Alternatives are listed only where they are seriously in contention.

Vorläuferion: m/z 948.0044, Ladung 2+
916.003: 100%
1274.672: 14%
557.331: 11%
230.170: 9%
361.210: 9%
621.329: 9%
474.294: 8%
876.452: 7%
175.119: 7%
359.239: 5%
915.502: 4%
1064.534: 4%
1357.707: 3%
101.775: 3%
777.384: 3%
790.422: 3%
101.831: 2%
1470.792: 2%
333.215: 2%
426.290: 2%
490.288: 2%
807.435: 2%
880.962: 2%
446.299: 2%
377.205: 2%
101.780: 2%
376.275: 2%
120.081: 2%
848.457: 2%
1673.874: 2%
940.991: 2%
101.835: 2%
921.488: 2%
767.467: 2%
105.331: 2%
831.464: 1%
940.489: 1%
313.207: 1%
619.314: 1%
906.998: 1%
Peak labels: 175.119 (y1 +R); 359.239 (y3 +AL); 807.435 (y7); 1064.534 (y10 +GAE); 1274.672 (y12 +PI); 361.210 (b1 +[+229.1629]-M); 474.294 (b2 +L); 621.329 (b3 +M[+15.9949]); 831.464 (b5 +PI); 1357.707 (y13-CH4SO); 1470.792 (y14-CH4SO); 557.331 (b3-CH4SO); 767.467 (b5-CH4SO); 333.215 (a1); 446.299 (a2); 916.003 (p-CH4SO(2+)); 120.081 (Imm-F); 230.170 (tag ion)
ID: [+229.1629]-MLM[+15.9949]PIGAETFAEALR (80%) or [+229.1629]-M[+15.9949]LMPIGAETFAEALR (20%)
Source protein: Enolase (eno, A0A6P1ZJP1) | Position in protein: 166-180 | Observed mass: 1893.994 Da

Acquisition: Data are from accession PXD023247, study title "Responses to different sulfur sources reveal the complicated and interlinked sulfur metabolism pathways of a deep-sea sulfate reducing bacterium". The sample was obtained from Oceanidesulfovibrio marinus. Sample details: run type: fraction series; strain: CS1; material: cells. Proteins were proteolysed with trypsin. Setup: Q Exactive Plus, HCD.